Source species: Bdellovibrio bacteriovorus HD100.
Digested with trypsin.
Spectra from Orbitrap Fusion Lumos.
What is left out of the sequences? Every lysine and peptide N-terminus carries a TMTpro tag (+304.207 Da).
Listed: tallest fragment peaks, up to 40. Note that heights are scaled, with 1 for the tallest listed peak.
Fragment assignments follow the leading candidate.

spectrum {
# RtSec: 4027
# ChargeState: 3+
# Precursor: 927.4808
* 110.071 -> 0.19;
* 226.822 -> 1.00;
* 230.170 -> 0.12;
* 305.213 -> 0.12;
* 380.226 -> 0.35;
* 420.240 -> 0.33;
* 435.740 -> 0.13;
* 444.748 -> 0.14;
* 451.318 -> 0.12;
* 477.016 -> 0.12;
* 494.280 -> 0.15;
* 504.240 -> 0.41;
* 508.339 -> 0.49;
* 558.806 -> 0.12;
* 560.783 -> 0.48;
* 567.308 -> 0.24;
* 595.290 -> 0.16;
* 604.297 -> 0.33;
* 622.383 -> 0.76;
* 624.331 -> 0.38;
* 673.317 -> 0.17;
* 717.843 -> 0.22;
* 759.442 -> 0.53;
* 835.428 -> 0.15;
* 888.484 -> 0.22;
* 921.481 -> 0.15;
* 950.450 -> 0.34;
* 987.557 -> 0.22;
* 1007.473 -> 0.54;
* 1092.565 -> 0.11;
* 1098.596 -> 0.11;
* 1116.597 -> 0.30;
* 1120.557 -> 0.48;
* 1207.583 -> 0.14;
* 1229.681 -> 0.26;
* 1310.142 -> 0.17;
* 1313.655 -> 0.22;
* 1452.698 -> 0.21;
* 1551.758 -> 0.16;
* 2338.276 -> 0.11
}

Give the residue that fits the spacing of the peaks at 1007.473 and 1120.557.
The interval measures 113.084 and matches leucine or isoleucine (L/I), residue mass 113.084.

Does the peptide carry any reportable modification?
No, none to report.

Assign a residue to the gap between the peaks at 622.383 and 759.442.
Gap of 137.059 observed, consistent with residue mass 137.059 for histidine (H).

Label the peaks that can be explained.
451.318 -> y1 +K, 508.339 -> y2 +G, 622.383 -> y3 +N, 759.442 -> y4 +H, 380.226 -> y4++, 888.484 -> y5 +E, 444.748 -> y5++, 987.557 -> y6 +V, 494.280 -> y6++, 1116.597 -> y7 +E, 558.806 -> y7++, 1229.681 -> y8 +I, 420.240 -> b1 +D, 567.308 -> b2 +F, 624.331 -> b3 +G, 835.428 -> b5 +PN, 950.450 -> b6 +D, 1007.473 -> b7 +G, 1120.557 -> b8 +I, 1207.583 -> b9 +S, 1452.698 -> b12 +SSA, 1551.758 -> b13 +V, 435.740 -> y5-H2O++, 1098.596 -> y7-H2O, 1092.565 -> a8, 921.481 -> parent-H2O+++, 110.071 -> imm H, 305.213 -> tag ion

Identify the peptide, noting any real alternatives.
DFGPNDGISSSAVIEVEHNGK
Confidence: confident

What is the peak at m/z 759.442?
The peak at m/z 759.442 is the ion y4, which here means the last 4 residues (HNGK), charge 1+.